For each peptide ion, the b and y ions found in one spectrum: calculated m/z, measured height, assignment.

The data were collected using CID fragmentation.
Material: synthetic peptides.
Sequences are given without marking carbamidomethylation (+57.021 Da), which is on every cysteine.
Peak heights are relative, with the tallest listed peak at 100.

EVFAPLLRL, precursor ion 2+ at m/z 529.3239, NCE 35
229.118 | 6 <b2>; 288.203 | 7 <y2>; 306.216 | 9 <y5^2+>; 341.734 | 2 <y6^2+>; 376.187 | 4 <b3>
401.287 | 10 <y3>; 415.268 | 6 <y7^2+>; 447.224 | 9 <b4>; 463.777 | 6 <b8^2+>; 514.371 | 2 <y4>
611.424 | 100 <y5>; 682.461 | 10 <y6>; 829.529 | 19 <y7>

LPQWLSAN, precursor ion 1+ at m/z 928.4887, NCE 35
291.130 | 1 <y3>; 339.203 | 6 <b3>; 404.214 | 4 <y4>; 525.282 | 100 <b4>; 590.293 | 20 <y5>
638.366 | 98 <b5>; 718.352 | 10 <y6>; 725.398 | 31 <b6>; 796.435 | 83 <b7>; 815.405 | 22 <y7>

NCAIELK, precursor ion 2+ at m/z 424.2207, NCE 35
147.113 | 4 <y1>; 260.197 | 24 <y2>; 275.081 | 56 <b2>; 346.118 | 16 <b3>; 367.199 | 14 <y6^2+>
389.239 | 19 <y3>; 459.202 | 9 <b4>; 502.324 | 32 <y4>; 573.361 | 100 <y5>; 588.245 | 18 <b5>
701.329 | 5 <b6>; 733.391 | 5 <y6>

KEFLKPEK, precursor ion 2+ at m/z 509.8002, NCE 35
258.145 | 5 <b2>; 307.697 | 2 <y5^2+>; 373.208 | 16 <y3>; 405.213 | 7 <b3>; 436.747 | 7 <b7^2+>
445.753 | 20 <y7^2+>; 501.303 | 100 <y4>; 518.297 | 4 <b4>; 614.387 | 3 <y5>; 646.392 | 10 <b5>
743.445 | 5 <b6>; 761.456 | 22 <y6>; 872.488 | 11 <b7>; 890.498 | 25 <y7>

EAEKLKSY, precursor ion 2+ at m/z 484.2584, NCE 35
182.081 | 53 <y1>; 201.087 | 7 <b2>; 269.113 | 100 <y2>; 286.158 | 2 <b5^2+>; 319.697 | 21 <y5^2+>
330.130 | 6 <b3>; 350.205 | 9 <b6^2+>; 384.219 | 56 <y6^2+>; 393.721 | 61 <b7^2+>; 397.208 | 45 <y3>
419.737 | 50 <y7^2+>; 458.225 | 15 <b4>; 510.292 | 40 <y4>; 571.309 | 24 <b5>; 638.387 | 38 <y5>
699.404 | 46 <b6>; 767.430 | 27 <y6>; 786.436 | 26 <b7>; 838.467 | 3 <y7>

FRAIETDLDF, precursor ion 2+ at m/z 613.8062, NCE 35
281.113 | 25 <y2>; 304.177 | 4 <b2>; 375.214 | 2 <b3>; 394.197 | 5 <y3>; 417.211 | 4 <b7^2+>
473.753 | 10 <b8^2+>; 488.298 | 20 <b4>; 509.224 | 6 <y4>; 531.267 | 100 <b9^2+>; 540.272 | 21 <y9^2+>
617.341 | 3 <b5>; 718.388 | 13 <b6>; 739.314 | 11 <y6>; 833.415 | 20 <b7>; 852.399 | 1 <y7>
923.436 | 5 <y8>; 946.499 | 67 <b8>; 1061.526 | 48 <b9>

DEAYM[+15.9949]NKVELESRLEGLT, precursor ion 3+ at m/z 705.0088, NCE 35
245.077 | 2 <b2>; 290.171 | 2 <y3>; 316.114 | 2 <b3>; 419.214 | 2 <y4>; 479.177 | 1 <b4>
509.282 | 1 <y9^2+>; 532.298 | 1 <y5>; 548.734 | 2 <b9^2+>; 573.804 | 2 <y10^2+>; 605.276 | 3 <b10^2+>
623.338 | 2 <y11^2+>; 626.213 | 2 <b5>; 669.798 | 4 <b11^2+>; 687.385 | 15 <y12^2+>; 688.399 | 6 <y6>
713.314 | 2 <b12^2+>; 775.431 | 2 <y7>; 791.364 | 8 <b13^2+>; 817.925 | 2 <y14^2+>; 847.906 | 23 <b14^2+>
868.351 | 3 <b7>; 899.456 | 3 <y15^2+>; 904.473 | 12 <y8>; 912.428 | 91 <b15^2+>; 934.975 | 3 <y16^2+>
940.938 | 59 <b16^2+>; 967.419 | 2 <b8>; 997.480 | 100 <b17^2+>; 999.496 | 15 <y17^2+>; 1017.557 | 4 <y9>
1096.462 | 2 <b9>

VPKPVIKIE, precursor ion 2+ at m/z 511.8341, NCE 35
148.060 | 1 <y1>; 197.128 | 8 <b2>; 261.145 | 10 <y2>; 325.223 | 20 <b3>; 349.726 | 6 <y6^2+>
381.765 | 5 <b7^2+>; 389.239 | 34 <y3>; 413.773 | 99 <y7^2+>; 422.276 | 2 <b4>; 438.307 | 46 <b8^2+>
462.300 | 30 <y8^2+>; 502.324 | 11 <y4>; 521.345 | 2 <b5>; 601.392 | 3 <y5>; 634.429 | 11 <b6>
698.445 | 100 <y6>; 762.524 | 21 <b7>; 826.540 | 15 <y7>; 875.608 | 4 <b8>; 923.592 | 3 <y8>

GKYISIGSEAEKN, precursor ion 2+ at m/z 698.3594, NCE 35
403.724 | 5 <b8^2+>; 461.235 | 11 <y4>; 462.271 | 32 <b4>; 549.303 | 10 <b5>; 568.285 | 13 <b11^2+>
605.801 | 9 <y11^2+>; 632.333 | 100 <b12^2+>; 662.387 | 96 <b6>; 677.310 | 71 <y6>; 719.409 | 4 <b7>
734.332 | 79 <y7>; 806.441 | 4 <b8>; 847.416 | 23 <y8>; 934.448 | 88 <y9>; 935.483 | 49 <b9>
1006.520 | 10 <b10>; 1047.532 | 43 <y10>; 1135.563 | 63 <b11>; 1210.595 | 43 <y11>

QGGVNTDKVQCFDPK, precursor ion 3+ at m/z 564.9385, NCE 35
244.166 | 68 <y2>; 397.679 | 1 <y6^2+>; 506.261 | 3 <y4>; 511.260 | 3 <y8^2+>; 557.268 | 5 <b6>
619.298 | 7 <y10^2+>; 666.292 | 5 <y5>; 667.812 | 8 <b12^2+>; 676.319 | 20 <y11^2+>; 725.853 | 100 <y12^2+>
754.364 | 4 <y13^2+>; 782.875 | 3 <y14^2+>; 794.350 | 5 <y6>; 893.419 | 3 <y7>